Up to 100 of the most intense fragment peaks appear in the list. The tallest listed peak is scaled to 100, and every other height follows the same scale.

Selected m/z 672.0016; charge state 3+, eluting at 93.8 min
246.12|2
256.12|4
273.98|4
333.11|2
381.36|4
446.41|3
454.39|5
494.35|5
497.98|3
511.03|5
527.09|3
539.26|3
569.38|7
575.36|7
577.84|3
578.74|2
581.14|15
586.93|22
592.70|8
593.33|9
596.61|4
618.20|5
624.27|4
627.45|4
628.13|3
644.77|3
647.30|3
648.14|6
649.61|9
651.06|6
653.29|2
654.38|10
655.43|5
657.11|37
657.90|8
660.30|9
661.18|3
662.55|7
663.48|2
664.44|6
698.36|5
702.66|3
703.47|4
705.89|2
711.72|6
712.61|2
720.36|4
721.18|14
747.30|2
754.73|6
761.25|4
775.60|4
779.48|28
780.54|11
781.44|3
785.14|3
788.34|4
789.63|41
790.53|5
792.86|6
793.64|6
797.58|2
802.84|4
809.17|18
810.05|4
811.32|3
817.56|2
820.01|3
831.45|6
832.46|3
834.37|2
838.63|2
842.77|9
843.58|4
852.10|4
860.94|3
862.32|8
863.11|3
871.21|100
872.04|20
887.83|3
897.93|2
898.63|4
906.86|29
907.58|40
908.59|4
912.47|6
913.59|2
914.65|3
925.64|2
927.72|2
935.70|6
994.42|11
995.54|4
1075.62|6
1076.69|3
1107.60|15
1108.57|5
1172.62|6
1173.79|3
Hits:
1. (cam)-SEYHEQYLKDAVLSFK (confidence 0.80)
Measured neutral mass: 2012.983 Da
Marked peaks: 494.35 is y4+; 593.33 is y5+; 664.44 is y6+; 779.48 is y7+; 907.58 is y8+; 721.18 is y12++; 789.63 is y13++; 871.21 is y14++; 581.14 is y14+++; 831.45 is b6+; 994.42 is b7+; 1107.60 is b8+; 256.12 is b2-H2O+; 246.12 is a2+; 780.54 is y7+ 13C; 832.46 is b6+ 13C; 908.59 is y8+ 13C; 995.54 is b7+ 13C; 1108.57 is b8+ 13C

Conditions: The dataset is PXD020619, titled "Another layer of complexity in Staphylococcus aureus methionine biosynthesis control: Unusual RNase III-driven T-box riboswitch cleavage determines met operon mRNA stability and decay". The biological material was derived from Staphylococcus aureus subsp. aureus str. Newman. The protease used was trypsin. Peptides were fragmented with CID. Low-resolution MS/MS; allow 0.5 m/z on fragment masses.